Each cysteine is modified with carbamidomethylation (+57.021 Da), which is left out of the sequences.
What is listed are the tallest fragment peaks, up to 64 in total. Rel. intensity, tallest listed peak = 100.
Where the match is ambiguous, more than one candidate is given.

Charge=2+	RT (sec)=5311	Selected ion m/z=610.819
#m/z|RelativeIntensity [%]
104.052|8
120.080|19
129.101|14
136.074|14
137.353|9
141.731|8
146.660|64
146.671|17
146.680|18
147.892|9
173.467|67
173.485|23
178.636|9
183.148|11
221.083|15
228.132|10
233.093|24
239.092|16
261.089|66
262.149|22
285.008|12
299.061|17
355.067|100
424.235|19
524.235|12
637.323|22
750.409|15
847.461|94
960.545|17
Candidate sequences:
  MELPILFDSR (99%)
PTMs: none
Chemical formula: C55H89N13O16S
Calculated mass: 1219.6271 Da
Share of listed intensity explained: 41%
Cleavages seen: 5 of 9
Observed mass: 1219.623 Da
Residues the ladder does not order: M1-E2, L6-D8, S9-R10
Fragment matches: 104.05 = imm(M), 120.08 = imm(F), 233.09 = a2, 261.09 = b2, 262.15 = y2, 424.24 = y7^2, 637.32 = y5, 750.41 = y6, 847.46 = y7, 960.55 = y8

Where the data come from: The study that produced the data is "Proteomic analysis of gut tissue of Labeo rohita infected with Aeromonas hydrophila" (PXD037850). Organism: Labeo rohita. Recorded for this sample: material: intestine tissue; treatment: vehicle (PBS injection); time: 48 hours post infection. Protease used: trypsin. The instrument in this experiment was Orbitrap Fusion; ions were fragmented by HCD.